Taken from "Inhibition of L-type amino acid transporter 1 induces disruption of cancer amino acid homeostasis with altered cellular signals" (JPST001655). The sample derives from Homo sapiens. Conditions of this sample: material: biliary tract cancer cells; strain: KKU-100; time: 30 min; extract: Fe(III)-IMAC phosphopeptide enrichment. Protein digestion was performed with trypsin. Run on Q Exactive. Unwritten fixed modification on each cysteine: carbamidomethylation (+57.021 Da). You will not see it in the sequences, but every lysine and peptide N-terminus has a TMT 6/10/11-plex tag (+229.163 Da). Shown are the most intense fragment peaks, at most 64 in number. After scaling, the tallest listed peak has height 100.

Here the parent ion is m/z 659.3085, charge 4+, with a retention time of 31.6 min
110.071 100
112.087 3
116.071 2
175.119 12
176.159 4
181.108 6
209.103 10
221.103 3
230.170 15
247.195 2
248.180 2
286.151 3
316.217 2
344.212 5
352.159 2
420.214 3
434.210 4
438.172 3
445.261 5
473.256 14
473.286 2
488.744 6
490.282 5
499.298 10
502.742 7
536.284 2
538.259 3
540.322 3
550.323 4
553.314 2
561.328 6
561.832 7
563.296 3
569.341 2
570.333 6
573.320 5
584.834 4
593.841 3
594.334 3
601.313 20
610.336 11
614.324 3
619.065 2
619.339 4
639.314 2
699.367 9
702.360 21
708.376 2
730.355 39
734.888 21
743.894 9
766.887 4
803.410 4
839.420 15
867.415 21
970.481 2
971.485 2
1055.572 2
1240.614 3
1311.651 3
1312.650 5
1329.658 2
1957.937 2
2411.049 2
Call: NEQEHHAGGDS[Phospho]QKDIM[Oxidation]QR
Estimated confidence: confident
Formula: C98[13C]8H171N32[15N]2O40PS
Precursor mass error: -0.4 ppm
Cleavages seen: 9 of 17
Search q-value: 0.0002
From protein: N-acetylgalactosaminyltransferase 7 (GALNT7, Q86SF2)
Position in protein: 93-110
Observed mass: 2633.205 Da
Order taken from the database: G8-D14, I15-Q17
Fragment assignments: 110.071 (immonium H); 730.355 (b4); 702.360 (a4); 867.415 (b5); 601.313 (b3); 839.420 (a5); 230.170 (intact tag); 473.256 (b2); 175.119 (y1); 499.298 (y4-CH4SO); 209.103 (int(HA)); 502.742 (b6++); 181.108 (int(HA-CO)); 445.261 (a2); 344.212 (b1); 573.320 (a3); 434.210 (b5++); 766.887 (y12-H3PO4++); 286.151 (y2-NH3); 563.296 (y4); 112.087 (immonium R-NH3); 538.259 (b7++); 614.324 (y5-CH4SO); 316.217 (a1)